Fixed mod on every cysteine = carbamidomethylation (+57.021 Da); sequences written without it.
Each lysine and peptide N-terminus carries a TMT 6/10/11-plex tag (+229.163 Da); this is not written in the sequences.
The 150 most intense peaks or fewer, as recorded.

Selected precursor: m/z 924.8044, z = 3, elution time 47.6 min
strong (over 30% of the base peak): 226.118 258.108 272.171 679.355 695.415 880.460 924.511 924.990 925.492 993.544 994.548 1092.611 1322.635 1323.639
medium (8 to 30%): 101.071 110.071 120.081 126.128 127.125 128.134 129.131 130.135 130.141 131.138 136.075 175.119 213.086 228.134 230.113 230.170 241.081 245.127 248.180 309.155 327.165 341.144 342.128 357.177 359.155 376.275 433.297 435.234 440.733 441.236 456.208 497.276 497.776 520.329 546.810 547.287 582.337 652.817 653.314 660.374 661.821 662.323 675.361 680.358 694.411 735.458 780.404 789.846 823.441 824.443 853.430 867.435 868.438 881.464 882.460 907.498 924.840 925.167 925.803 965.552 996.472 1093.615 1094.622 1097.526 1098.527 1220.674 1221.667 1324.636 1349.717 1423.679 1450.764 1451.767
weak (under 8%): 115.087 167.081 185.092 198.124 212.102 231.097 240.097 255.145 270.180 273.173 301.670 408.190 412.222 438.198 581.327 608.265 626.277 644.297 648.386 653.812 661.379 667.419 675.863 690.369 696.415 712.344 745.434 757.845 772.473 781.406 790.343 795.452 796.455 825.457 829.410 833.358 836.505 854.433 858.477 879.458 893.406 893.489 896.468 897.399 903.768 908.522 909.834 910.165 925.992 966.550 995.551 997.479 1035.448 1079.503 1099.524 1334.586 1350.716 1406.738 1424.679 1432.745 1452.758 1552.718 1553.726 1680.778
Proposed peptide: TSELYGLVQETPQTESTPFYPR (0.99)
Calculated monoisotopic mass: 2771.3857 Da
Precursor error: +2.1 ppm
Explained intensity: 66%
Bonds covered: 17 of 21
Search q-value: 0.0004
Protein: GDP-mannose 4,6-dehydratase (gmd, A0A6P1ZKI0)
Position in protein: 133-154
Organism: Oceanidesulfovibrio marinus
Specificity: one end was not made by the enzyme
Order not fixed by the main ion series: T1-E3, P12-Q13, P18-F19
Identified fragments:
993.54	b7
1322.64	y11
880.46	b6
272.17	y2
679.36	y5
1092.61	b8
1323.64	y11 iso1
226.12	int(PQ)
258.11	int(QE)
994.55	b7 iso1
823.44	b5
1093.62	b8 iso1
661.82	y11++
867.44	y7
881.46	b6 iso1
1097.53	y9
660.37	b4
228.13	int(VQ)
136.08	Imm-Y
680.36	y5 iso1
230.17	cleaved tag
131.14	tag reporter
1450.76	b11
128.13	tag reporter
1324.64	y11 iso2
126.13	tag reporter
130.14	tag reporter
327.17	int(TPQ)
662.32	y11++ iso1
130.14	tag reporter
175.12	y1
359.16	int(QET)
1098.53	y9 iso1
129.13	tag reporter
996.47	y8
780.40	y6
1349.72	b10
127.13	tag reporter
1220.67	b9
547.29	b3
435.23	y3
341.14	int(QET-H2O)
1451.77	b11 iso1
653.31	y11-NH3++
868.44	y7 iso1
101.07	Imm-Q
456.21	int(QETP)
1423.68	y12
824.44	b5 iso1
652.82	y11-H2O++
357.18	int(VQE)
965.55	a7
230.11	int(QT)
309.16	int(TPQ-H2O)
120.08	Imm-F
1094.62	b8 iso2
213.09	int(ET-H2O)
1221.67	b9 iso1
882.46	b6 iso2
245.13	int(PF)
198.12	int(PQ-CO)
255.15	y2-NH3
995.55	b7 iso2
1424.68	y12 iso1
997.48	y8 iso1
966.55	a7 iso1
1350.72	b10 iso1
661.38	b4 iso1
1552.72	y13
1553.73	y13 iso1
653.81	y11-NH3++ iso1
270.18	int(GLV)
712.34	y12++
781.41	y6 iso1
1452.76	b11 iso2
273.17	y2 iso1
1680.78	y14
240.10	int(QE-H2O)
231.10	int(ET)
212.10	int(QT-H2O)
1079.50	y9-H2O
1432.75	b11-H2O
408.19	int(PFY)
1099.52	y9 iso2

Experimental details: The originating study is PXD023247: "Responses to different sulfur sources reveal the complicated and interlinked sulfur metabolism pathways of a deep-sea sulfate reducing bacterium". Species sampled: Oceanidesulfovibrio marinus. Protein digestion was performed with trypsin. Fragmentation by HCD; spectra measured on Q Exactive Plus.